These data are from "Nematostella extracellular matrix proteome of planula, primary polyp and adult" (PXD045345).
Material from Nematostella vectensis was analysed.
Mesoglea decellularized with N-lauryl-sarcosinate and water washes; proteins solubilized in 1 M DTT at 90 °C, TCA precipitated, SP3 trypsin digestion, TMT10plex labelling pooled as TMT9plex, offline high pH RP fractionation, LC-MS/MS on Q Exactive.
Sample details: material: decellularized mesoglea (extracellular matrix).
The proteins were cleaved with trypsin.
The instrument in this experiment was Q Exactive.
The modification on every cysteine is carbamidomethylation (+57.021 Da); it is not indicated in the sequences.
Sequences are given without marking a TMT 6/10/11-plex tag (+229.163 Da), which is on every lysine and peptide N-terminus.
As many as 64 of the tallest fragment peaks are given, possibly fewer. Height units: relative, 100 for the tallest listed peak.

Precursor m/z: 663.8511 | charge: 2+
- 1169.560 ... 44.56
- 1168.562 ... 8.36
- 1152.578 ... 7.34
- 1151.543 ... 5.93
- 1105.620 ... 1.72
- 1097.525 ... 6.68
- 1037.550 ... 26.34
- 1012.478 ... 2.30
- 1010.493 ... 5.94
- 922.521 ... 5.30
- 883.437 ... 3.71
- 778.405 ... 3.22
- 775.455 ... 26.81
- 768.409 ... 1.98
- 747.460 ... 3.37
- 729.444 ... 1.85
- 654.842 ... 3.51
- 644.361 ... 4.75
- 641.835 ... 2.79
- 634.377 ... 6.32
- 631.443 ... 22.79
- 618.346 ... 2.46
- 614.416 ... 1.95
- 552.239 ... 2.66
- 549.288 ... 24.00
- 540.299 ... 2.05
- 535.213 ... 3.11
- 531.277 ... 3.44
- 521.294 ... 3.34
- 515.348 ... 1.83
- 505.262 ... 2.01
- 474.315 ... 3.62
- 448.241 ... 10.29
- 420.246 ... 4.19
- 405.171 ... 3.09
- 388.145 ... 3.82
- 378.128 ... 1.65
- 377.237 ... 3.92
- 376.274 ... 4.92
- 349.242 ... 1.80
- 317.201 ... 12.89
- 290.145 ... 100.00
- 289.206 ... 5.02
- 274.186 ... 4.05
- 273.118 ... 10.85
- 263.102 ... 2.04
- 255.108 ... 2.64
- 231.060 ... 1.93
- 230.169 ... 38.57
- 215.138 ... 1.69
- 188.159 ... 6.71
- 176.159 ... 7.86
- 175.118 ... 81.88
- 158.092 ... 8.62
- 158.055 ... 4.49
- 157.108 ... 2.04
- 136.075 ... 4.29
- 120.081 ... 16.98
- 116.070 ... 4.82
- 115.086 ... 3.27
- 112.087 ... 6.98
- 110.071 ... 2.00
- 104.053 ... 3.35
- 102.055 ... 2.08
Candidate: SMTLLFDDR
Confidence: 0.99
Molecular formula: C55[13C]4H96N13[15N]O18S | Theoretical neutral mass: 1325.6852 Da | Intensity explained: 71% | Backbone bonds with an ion: 7 of 8 | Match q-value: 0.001 | Protein: VWFA domain-containing protein (NEMVEDRAFT_v1g242423, A7S2L7) | Observed mass: 1325.688 Da | Order taken from the database: none
Ion assignments:
175.12	y1
290.15	y2
405.17	y3
552.24	y4
778.41	y6
1010.49	y8
317.20	b1
448.24	b2
549.29	b3
775.46	b5
922.52	b6
1037.55	b7
1152.58	b8
157.11	y1-18
158.09	y1-17
273.12	y2-17
388.15	y3-17
535.21	y4-17
531.28	b3-18
644.36	b4-18
289.21	a1
420.25	a2
521.29	a3
747.46	a5
654.84	p-18^2
215.14	internal TL
231.06	internal DD
263.10	internal FD
378.13	internal FDD
104.05	immonium M
112.09	immonium R-17
120.08	immonium F
230.17	whole tag